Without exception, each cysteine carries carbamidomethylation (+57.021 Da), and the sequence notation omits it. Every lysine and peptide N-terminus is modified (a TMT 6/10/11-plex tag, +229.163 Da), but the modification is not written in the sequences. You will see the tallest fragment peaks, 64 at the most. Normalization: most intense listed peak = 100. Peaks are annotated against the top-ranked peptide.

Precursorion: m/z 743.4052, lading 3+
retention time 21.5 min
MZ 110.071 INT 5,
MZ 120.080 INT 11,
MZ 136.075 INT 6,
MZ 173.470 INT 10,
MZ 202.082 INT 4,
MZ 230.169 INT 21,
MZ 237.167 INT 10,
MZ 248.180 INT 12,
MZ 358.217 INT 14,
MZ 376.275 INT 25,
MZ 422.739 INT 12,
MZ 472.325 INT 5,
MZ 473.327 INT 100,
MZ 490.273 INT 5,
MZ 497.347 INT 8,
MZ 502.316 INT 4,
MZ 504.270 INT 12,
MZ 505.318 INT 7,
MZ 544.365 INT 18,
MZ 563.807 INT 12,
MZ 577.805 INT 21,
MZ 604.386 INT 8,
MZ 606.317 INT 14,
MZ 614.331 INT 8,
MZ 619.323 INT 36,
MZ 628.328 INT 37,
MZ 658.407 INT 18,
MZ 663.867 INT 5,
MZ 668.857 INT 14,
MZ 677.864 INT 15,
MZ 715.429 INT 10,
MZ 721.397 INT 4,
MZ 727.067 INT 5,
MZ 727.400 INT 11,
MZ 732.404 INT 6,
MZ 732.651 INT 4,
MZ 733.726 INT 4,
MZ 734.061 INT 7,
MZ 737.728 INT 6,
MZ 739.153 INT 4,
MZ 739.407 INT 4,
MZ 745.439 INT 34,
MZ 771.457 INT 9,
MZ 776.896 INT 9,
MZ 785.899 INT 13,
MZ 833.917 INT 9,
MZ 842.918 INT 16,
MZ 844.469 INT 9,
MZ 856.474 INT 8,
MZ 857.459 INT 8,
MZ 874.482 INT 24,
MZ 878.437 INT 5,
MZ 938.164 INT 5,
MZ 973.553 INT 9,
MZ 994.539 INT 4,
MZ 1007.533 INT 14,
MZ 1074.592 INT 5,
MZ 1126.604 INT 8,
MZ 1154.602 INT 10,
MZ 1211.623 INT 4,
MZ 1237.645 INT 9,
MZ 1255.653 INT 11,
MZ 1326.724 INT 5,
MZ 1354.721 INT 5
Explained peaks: 120.080 = immonium F; 136.075 = immonium Y; 202.082 = int(SN); 230.169 = tag ion; 237.167 = y(2)++; 358.217 = b(4)++; 376.275 = y(1); 422.739 = b(5)++; 473.327 = y(2); 504.270 = b(6)++; 544.365 = y(3); 577.805 = b(7)++; 619.323 = b(8)-H2O++; 628.328 = b(8)++; 658.407 = y(4); 668.857 = b(9)-H2O++; 677.864 = b(9)++; 715.429 = b(4); 737.728 = parent-NH3+++; 745.439 = y(5); 776.896 = b(11)-H2O++; 785.899 = b(11)++; 833.917 = b(12)-H2O++; 842.918 = b(12)++; 844.469 = b(5); 856.474 = y(6)-H2O; 857.459 = y(6)-NH3; 874.482 = y(6); 878.437 = b(13)++; 973.553 = y(7); 1007.533 = b(6); 1074.592 = y(8); 1126.604 = a(7); 1154.602 = b(7); 1237.645 = b(8)-H2O; 1255.653 = b(8); 1326.724 = a(9); 1354.721 = b(9)
First choice: RLTDEYFTVESNAPK (confidence 0.99)
Calculated monoisotopic mass: 2227.1890 Da | Share of listed intensity explained: 77% | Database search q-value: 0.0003 | Protein: 3-hydroxyisobutyryl-CoA hydrolase (CTHT_0061360, G0SFA5) | Residues: 424-438 | Species: Chaetomium thermophilum | Order taken from the database: R1-D4

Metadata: Organism: Thermochaetoides thermophila. Sample conditions: strain: CGMCC 3.17990; material: mycelium; medium: CCM medium; time: 3 days growth; temperature: 30, 50 and 55 °C mixed in one TMT set; fraction: 18. Peptides were produced with trypsin as the protease. The instrument was Q Exactive Plus, and the fragmentation method was HCD.